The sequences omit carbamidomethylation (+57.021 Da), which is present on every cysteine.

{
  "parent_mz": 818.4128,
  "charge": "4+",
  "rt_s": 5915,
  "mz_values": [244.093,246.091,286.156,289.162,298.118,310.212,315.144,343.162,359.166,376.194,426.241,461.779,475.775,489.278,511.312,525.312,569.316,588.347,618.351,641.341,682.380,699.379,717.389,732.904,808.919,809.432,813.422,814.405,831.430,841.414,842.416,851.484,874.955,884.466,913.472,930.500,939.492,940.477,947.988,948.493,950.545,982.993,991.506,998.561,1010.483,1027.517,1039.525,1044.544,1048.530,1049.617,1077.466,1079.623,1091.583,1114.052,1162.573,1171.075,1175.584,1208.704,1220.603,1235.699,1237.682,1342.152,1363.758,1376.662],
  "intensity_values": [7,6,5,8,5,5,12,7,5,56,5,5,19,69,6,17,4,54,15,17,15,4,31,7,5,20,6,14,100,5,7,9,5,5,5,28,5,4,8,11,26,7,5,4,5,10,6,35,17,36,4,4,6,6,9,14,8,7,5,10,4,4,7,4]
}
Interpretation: LKDHFPLVVWQTGSGTQSNMNVNEVISNR, probability 99%
Monoisotopic mass: 3269.6251 Da
Mass error: -0.9 ppm
Intensity explained: 87%
Bonds covered: 19 of 28
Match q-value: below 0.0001
Protein match: fumarate hydratase (NEMVEDRAFT_v1g237597, A7SYK1)
Position in protein: 120-148
Precursor neutral mass: 3269.622 Da
Order not shown by the fragments: L1-K2, D3-F5, P6-L7, G13-Q17, N28-R29
Peak labels:
mz,ion
244.093,int(NE)
246.091,int(NM)
286.156,int(VW)
289.162,y2
310.212,int(PLV)
315.144,int(WQ)
343.162,int(VNE)
359.166,y3-NH3
376.194,y3
426.241,b7²⁺
475.775,b8²⁺
489.278,y4
525.312,b9²⁺
588.347,y5
618.351,b10²⁺
641.341,b5
682.380,b11²⁺
699.379,y6-H2O
717.389,y6
732.904,b12²⁺
813.422,y7-H2O
814.405,y7-NH3
831.430,y7
851.484,b7
874.955,b16-H2O²⁺
913.472,y8-NH3
930.500,y8
947.988,b17²⁺
948.493,b17²⁺ iso1
950.545,b8
982.993,b18-NH3²⁺
991.506,b18²⁺
1010.483,y27³⁺
1027.517,y9-NH3
1039.525,b19-H2O²⁺
1044.544,y9
1048.530,b19²⁺
1049.617,b9
1114.052,b20²⁺
1171.075,b21²⁺
1175.584,y10
1220.603,b22²⁺
1235.699,b10
1342.152,b24²⁺
1363.758,b11
1376.662,y12

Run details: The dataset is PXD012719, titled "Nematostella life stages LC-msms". The specimen is from Nematostella vectensis. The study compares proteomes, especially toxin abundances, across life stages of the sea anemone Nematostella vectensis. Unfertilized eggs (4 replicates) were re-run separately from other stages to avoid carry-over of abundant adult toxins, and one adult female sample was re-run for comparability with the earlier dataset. The proteins were cleaved with trypsin. Instrument: Q Exactive; fragmentation: HCD.